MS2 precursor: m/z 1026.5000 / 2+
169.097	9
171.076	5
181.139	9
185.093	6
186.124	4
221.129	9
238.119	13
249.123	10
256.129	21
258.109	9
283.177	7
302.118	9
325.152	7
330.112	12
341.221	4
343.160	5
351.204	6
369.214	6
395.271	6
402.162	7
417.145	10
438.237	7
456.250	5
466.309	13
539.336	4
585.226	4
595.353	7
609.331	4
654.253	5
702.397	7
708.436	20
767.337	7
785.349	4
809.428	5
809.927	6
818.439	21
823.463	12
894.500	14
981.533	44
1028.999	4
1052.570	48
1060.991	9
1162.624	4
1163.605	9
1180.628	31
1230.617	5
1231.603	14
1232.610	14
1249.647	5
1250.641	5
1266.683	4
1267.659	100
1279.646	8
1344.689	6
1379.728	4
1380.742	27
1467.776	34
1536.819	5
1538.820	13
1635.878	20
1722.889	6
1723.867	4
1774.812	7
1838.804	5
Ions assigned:
169.097: internal PA
181.139: y1
185.093: internal SP
238.119: internal SPA-H2O
256.129: internal SPA
302.118: a2
330.112: b2
343.160: internal SPAS
369.214: internal PASL
395.271: y3
417.145: b3
466.309: y4
595.353: y5
654.253: b6-H2O
708.436: y6
767.337: b7-H2O
785.349: b7
809.428: y16-H2O^2
809.927: y16-NH3^2
818.439: y16^2
823.463: y7
894.500: y8
981.533: y9
1052.570: y10
1162.624: y11-H2O
1163.605: y11-NH3
1180.628: y11
1249.647: y12-H2O
1250.641: y12-NH3
1267.659: y12
1380.742: y13
1467.776: y14
1538.820: y15
1635.878: y16
1722.889: y17
Best candidate: TC[+125.0477]SPASLSQASADLEATLR[+6.0201] - 0.90
Protein: E3 ubiquitin/ISG15 ligase TRIM25 (TRIM25, Q14258)

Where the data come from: The sample was sourced from Homo sapiens. The proteins underwent trypsin digestion. Which instrument and fragmentation? Q Exactive Plus and HCD.